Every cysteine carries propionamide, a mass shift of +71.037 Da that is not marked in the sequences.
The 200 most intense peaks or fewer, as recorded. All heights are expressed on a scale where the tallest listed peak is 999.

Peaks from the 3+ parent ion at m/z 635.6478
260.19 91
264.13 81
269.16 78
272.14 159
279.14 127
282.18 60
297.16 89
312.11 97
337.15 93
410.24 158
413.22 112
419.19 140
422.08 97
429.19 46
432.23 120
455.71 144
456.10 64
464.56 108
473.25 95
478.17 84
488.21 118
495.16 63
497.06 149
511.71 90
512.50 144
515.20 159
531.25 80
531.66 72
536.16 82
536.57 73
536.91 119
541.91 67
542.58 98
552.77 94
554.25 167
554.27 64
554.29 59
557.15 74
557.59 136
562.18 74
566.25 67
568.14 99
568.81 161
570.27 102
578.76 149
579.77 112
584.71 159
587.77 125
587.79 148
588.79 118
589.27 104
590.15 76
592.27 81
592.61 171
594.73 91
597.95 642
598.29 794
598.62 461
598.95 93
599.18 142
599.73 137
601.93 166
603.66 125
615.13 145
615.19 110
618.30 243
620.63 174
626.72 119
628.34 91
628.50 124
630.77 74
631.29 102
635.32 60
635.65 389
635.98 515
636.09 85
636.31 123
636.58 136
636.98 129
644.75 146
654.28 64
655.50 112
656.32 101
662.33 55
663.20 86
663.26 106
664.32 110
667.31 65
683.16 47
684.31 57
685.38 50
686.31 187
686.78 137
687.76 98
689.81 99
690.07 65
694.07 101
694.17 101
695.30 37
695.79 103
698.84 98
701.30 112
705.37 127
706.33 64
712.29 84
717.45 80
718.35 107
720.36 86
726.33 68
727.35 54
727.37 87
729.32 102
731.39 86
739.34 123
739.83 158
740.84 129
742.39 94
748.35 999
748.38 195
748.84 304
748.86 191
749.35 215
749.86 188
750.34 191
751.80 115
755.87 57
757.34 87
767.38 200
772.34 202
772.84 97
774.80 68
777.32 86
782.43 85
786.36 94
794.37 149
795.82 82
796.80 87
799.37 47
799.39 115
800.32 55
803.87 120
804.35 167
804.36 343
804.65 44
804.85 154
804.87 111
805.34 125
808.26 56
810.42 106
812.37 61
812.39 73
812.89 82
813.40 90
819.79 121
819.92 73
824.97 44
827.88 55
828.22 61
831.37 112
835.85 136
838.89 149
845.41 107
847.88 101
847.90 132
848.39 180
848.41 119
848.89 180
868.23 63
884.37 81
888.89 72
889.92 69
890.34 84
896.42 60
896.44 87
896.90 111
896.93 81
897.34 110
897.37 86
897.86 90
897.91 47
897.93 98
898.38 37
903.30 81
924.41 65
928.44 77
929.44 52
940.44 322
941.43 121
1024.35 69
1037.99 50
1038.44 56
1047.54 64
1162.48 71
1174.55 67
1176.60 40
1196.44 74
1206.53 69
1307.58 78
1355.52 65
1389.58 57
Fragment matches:
282.18 b(3)+
410.24 b(4)+
570.27 b(10)++
578.76 y(9)-H2O++
587.77 y(9)++
597.95 y(15)+++
598.29 y(15)+++ isotope
598.62 y(15)+++ 2nd isotope
598.95 y(15)+++ 3rd isotope
635.65 parent+++
635.98 parent+++ isotope
656.32 y(10)++
667.31 y(5)+
731.39 b(7)+
739.34 y(12)-H2O++
739.83 y(12)-NH3++
748.35 y(12)++
748.38 y(6)-H2O+
748.84 y(12)++ isotope
749.35 y(12)++ 2nd isotope
749.86 y(12)++ 3rd isotope
803.87 y(13)-NH3++
810.42 b(8)-H2O+
812.37 y(13)++
838.89 y(14)-H2O++
847.90 y(14)++
848.39 y(14)++ isotope
848.89 y(14)++ 2nd isotope
896.42 y(15)++
896.93 y(15)++ isotope
940.44 y(7)+
1174.55 y(9)+
Likeliest peptide: LPAQPSHPHCVNNTYR
Estimated probability: 0.90
Runners-up: none in contention
PTMs: only the fixed ones; Molecular formula: C82H125N27O24S; Precursor error: +5.5 ppm; Explained intensity: 30%; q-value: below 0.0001; Taxon: Homo sapiens; Precursor neutral mass: 1903.922 Da

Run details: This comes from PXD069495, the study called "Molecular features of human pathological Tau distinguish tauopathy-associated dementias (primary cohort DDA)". Taxonomy: Homo sapiens. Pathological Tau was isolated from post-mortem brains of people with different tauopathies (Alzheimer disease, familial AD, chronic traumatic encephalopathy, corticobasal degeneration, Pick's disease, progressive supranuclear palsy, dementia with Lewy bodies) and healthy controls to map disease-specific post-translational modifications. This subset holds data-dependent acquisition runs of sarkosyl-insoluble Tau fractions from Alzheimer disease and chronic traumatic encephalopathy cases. Sample conditions: material: cerebral cortex; clinical group: chronic traumatic encephalopathy; extract: sarkosyl-insoluble fraction. enzyme=trypsin. Data acquired on timsTOF Pro.